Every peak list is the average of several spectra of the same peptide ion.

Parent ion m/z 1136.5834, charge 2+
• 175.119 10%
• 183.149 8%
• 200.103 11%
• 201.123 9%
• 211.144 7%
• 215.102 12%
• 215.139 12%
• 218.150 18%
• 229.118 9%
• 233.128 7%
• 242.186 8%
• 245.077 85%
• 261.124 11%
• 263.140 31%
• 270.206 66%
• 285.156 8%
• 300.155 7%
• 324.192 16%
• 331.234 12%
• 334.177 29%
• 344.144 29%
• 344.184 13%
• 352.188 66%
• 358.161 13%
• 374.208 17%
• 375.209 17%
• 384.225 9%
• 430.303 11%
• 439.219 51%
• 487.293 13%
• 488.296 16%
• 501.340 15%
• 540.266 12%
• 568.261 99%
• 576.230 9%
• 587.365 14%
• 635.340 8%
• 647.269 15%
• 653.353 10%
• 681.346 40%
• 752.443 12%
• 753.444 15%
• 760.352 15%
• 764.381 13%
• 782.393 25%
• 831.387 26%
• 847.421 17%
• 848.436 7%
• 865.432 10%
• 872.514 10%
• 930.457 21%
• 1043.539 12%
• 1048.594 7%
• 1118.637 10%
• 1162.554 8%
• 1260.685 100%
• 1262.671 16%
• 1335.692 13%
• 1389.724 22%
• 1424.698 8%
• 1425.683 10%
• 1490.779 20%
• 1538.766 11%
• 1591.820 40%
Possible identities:
1) Q(pyro)LVDEITTEPDYEAALAVLKA (0.99)
PTMs: cyclisation to pyroglutamate on Q1
Chemical formula: C102H162N22O36
Monoisotopic mass: 2271.1522 Da
Explained intensity: 46%
Bonds covered: 11 of 20
Source protein: Thiol peroxidase (tpx, P0A862)
Location: 148-168
Annotation:
- y2, 218.15
- y3, 331.23
- y4, 430.30
- y5, 501.34
- y12, 1260.69
- y13, 1389.72
- y14, 1490.78
- y15, 1591.82
- b3, 324.19
- b4, 439.22
- b5, 568.26
- b6, 681.35
- b7, 782.39
- y2-NH3, 201.12
- b7-H2O, 764.38
- b8-H2O, 865.43
- a5, 540.27
- a6, 653.35
- internal VDE, 344.14
- internal EIT, 344.18
- internal DEI, 358.16
- internal PDYEA, 576.23
- internal PDYEAA, 647.27

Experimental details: The sample was obtained from Escherichia coli. Ion dissociation was performed by HCD.